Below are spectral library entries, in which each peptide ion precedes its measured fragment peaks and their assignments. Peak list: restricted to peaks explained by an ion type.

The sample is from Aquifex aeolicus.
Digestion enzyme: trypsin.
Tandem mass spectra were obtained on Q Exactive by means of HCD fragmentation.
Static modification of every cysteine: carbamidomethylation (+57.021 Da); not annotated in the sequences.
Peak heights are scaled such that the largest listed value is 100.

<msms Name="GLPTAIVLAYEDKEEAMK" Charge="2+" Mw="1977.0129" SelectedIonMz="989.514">
<x>171.112 181.097 199.107 252.133 270.145 278.154 349.190 369.215 383.228 412.257 422.242 440.251 478.233 482.298 525.343 553.334 595.383 607.277 624.408 652.402 713.354 735.369 765.486 805.411 850.397 904.460 979.436 1142.502 1213.541 1326.620 1425.691 1538.776 1609.825 1710.857</x>
<intensity>16 26 27 28 45 14 14 14 55 20 26 56 10 35 23 47 15 18 14 38 14 21 15 11 22 88 31 63 97 100 92 39 12 17</intensity>
<assignment>"b(2)" "int(PT-H2O)" "int(PT)" "int(PTA-H2O)" "int(PTA)" "y(2)" "y(3)" "b(4)" "int(LPTA)" "a(5)" "b(5)-H2O" "b(5)" "y(4)" "int(PTAIV)" "a(6)" "b(6)" "int(PTAIVL)" "y(5)" "a(7)" "b(7)" "y(12)++" "y(6)" "b(8)" "y(14)++" "y(7)" "y(16)++" "y(8)" "y(9)" "y(10)" "y(11)" "y(12)" "y(13)" "y(14)" "y(15)"</assignment>
</msms>
Confidence: very high, 99%

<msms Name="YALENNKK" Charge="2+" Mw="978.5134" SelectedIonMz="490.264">
<x>157.133 185.128 207.113 229.092 235.108 275.207 348.191 357.185 373.214 389.251 408.732 481.750 503.295 614.329 615.314 632.336 728.397 745.420 799.432 816.458</x>
<intensity>9 4 97 4 65 6 5 5 20 7 20 5 20 9 7 54 11 100 4 60</intensity>
<assignment>"int(AL-CO)" "int(AL)" "a(2)" "int(NN)" "b(2)" "y(2)" "b(3)" "int(NNK)" "y(6)++" "y(3)" "y(7)++" "parent-NH3++" "y(4)" "y(5)-H2O" "y(5)-NH3" "y(5)" "y(6)-NH3" "y(6)" "y(7)-NH3" "y(7)"</assignment>
</msms>
Confidence: very high, 99%

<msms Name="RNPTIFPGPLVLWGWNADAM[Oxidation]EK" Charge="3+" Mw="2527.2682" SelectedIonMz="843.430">
<x>159.091 197.128 215.138 365.218 442.242 464.285 490.768 494.223 547.309 582.338 596.841 729.403 774.938 794.335 883.479 973.437 980.425 1037.428 1093.616 1192.677 1223.513 1305.773 1336.603</x>
<intensity>53 14 21 26 13 17 27 15 28 30 30 100 14 21 75 24 23 62 48 28 54 38 24</intensity>
<assignment>"imm W" "int(TI-H2O)" "int(TI)" "int(PGPL)" "b(8)++" "int(PGPLV)" "b(9)++" "y(4)" "b(10)++" "b(5)" "b(11)++" "b(6)" "b(14)++" "y(7)" "b(8)" "y(9)-CH4SO" "y(8)" "y(9)" "b(10)" "b(11)" "y(10)" "b(12)" "y(11)"</assignment>
</msms>
Confidence: very high, 99%

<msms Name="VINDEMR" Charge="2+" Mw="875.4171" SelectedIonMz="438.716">
<x>158.093 175.119 185.165 200.140 213.160 228.134 230.078 245.078 289.132 306.159 359.121 435.202 550.230 647.243 664.272 760.331 777.355</x>
<intensity>2 11 61 2 9 2 2 1 3 13 3 14 9 16 100 3 23</intensity>
<assignment>"y(1)-NH3" "y(1)" "a(2)" "int(IN-CO)" "b(2)" "int(IN)" "int(ND)" "int(DE)" "y(2)-NH3" "y(2)" "int(NDE)" "y(3)" "y(4)" "y(5)-NH3" "y(5)" "y(6)-NH3" "y(6)"</assignment>
</msms>
Confidence: very high, 99%

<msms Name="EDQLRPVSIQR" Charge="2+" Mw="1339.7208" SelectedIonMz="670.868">
<x>175.119 286.152 355.124 373.135 503.292 540.321 548.832 606.344 642.324 661.862 699.415 838.490 1166.621</x>
<intensity>44 6 14 13 7 13 100 21 12 33 51 14 15</intensity>
<assignment>"y(1)" "y(2)-NH3" "b(3)-H2O" "b(3)" "y(4)" "y(9)-NH3++" "y(9)++" "y(10)++" "b(5)" "parent-H2O++" "y(6)" "y(7)-NH3" "b(10)"</assignment>
</msms>
Confidence: very high, 99%